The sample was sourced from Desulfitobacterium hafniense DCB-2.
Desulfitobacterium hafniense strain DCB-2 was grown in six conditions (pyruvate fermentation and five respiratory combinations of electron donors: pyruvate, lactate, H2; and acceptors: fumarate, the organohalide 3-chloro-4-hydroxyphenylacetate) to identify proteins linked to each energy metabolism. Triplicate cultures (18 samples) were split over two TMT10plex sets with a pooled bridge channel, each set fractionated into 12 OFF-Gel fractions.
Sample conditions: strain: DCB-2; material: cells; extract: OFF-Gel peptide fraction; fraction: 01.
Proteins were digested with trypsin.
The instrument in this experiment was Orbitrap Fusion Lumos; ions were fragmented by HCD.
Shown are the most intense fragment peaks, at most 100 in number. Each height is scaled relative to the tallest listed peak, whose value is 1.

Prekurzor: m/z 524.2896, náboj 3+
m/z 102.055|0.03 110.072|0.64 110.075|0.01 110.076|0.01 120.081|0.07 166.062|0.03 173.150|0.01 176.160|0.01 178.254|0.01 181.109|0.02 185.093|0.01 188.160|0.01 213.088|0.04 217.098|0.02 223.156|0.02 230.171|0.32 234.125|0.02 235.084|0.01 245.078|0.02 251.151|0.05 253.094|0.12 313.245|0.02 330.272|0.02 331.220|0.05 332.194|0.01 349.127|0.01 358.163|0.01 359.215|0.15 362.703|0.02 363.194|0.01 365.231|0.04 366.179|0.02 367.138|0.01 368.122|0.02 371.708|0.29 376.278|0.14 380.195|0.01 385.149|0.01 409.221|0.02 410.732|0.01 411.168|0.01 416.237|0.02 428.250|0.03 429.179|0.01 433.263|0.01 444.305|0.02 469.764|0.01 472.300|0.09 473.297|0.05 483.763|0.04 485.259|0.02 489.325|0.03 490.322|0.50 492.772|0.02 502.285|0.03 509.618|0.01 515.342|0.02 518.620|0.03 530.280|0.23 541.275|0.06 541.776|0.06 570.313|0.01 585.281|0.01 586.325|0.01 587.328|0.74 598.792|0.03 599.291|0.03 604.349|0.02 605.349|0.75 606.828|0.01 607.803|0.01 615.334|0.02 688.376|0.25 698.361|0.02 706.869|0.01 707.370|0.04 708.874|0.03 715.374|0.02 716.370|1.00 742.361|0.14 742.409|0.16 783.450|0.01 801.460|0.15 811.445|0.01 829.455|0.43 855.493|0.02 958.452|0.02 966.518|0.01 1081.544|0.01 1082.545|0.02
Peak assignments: 102.055 (imm. E), 110.072 (imm. H), 223.156 (internal LH-CO), 230.171 (tag ion), 245.078 (internal DE), 251.151 (internal LH), 253.094 (internal HD), 331.220 (a1), 358.163 (internal LDE), 359.215 (b1), 362.703 (y4-H2O(2+)), 363.194 (y4-NH3(2+)), 366.179 (internal LHD), 367.138 (internal HDN), 371.708 (y4(2+)), 376.278 (y1), 380.195 (internal ELH), 428.250 (y5(2+)), 444.305 (a2), 472.300 (b2), 473.297 (y2-NH3), 483.763 (b6(2+)), 490.322 (y2), 492.772 (y6(2+)), 518.620 (prec-NH3(3+)), 541.275 (b7(2+)), 541.776 (y7-NH3(2+)), 587.328 (b3), 605.349 (y3), 606.828 (y8(2+)), 688.376 (a4), 698.361 (b4-H2O), 716.370 (b4), 742.409 (y4), 801.460 (a5), 811.445 (b5-H2O), 829.455 (b5), 855.493 (y5), 966.518 (b6), 1081.544 (b7), 1082.545 (y7-NH3)
Putative peptide: [TMT6plex]-ELDELHDNK[TMT6plex]
P(correct): 99%
Other possibilities: none in contention
Chemical formula: C62[13C]8H113N15[15N]2O23; Calculated monoisotopic mass: 1569.8404 Da; Mass error: +4.2 ppm; Explained intensity: 83%; Bond coverage: 8 of 8; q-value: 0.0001; Protein match: Isoprenyl transferase (Dhaf_3705, B8FRG1); Neutral mass: 1569.847 Da